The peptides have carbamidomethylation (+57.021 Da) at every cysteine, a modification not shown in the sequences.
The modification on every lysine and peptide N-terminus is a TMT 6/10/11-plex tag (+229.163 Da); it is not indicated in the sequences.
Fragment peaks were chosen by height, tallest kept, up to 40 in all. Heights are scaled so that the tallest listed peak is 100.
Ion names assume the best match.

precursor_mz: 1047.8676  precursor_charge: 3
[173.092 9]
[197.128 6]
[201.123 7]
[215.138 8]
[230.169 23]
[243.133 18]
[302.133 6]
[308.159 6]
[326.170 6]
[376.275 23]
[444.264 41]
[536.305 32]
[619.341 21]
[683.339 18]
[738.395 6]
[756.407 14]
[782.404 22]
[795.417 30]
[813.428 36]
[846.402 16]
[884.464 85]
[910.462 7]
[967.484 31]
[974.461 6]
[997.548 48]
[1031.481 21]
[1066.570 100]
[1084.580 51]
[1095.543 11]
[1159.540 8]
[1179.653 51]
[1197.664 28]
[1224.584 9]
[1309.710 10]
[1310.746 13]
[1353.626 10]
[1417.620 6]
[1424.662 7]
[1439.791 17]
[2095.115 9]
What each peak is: 173.092 (internal TA) | 197.128 (internal IT-H2O) | 201.123 (internal LS) | 215.138 (internal IT) | 230.169 (intact tag) | 243.133 (internal IE) | 302.133 (internal TAE) | 376.275 (y1) | 444.264 (b2) | 536.305 (y2) | 619.341 (y3-CH4SO) | 683.339 (y3) | 738.395 (b5-H2O) | 756.407 (b5) | 782.404 (y4-CH4SO) | 795.417 (b6-H2O) | 813.428 (b6) | 846.402 (y4) | 884.464 (b7) | 910.462 (y5-CH4SO) | 967.484 (y6-CH4SO) | 974.461 (y5) | 997.548 (b8) | 1031.481 (y6) | 1066.570 (b9-H2O) | 1084.580 (b9) | 1095.543 (y7-CH4SO) | 1159.540 (y7) | 1179.653 (b10-H2O) | 1197.664 (b10) | 1224.584 (y8-CH4SO) | 1310.746 (b11) | 1353.626 (y9-CH4SO) | 1417.620 (y9) | 1424.662 (y10-CH4SO) | 1439.791 (b12)
Assignment: VDPNTGALSIIEITAEEQGQYM(ox)CK
Conf.: very strong, 99%
Elemental formula: C129[13C]8H223N31[15N]2O46S2
Theoretical neutral mass: 3140.5775 Da
Share of listed intensity explained: 97%
Cleavages seen: 17 of 23
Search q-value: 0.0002
Precursor neutral mass: 3140.581 Da
Residues whose order the peaks leave open: V1-D2, P3-T5, I13-A15

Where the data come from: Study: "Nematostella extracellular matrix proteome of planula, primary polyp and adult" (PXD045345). Sample species: Nematostella vectensis. Recorded for this sample: material: decellularized mesoglea (extracellular matrix). Protein cleavage by trypsin. Mass spectrometer used: Q Exactive.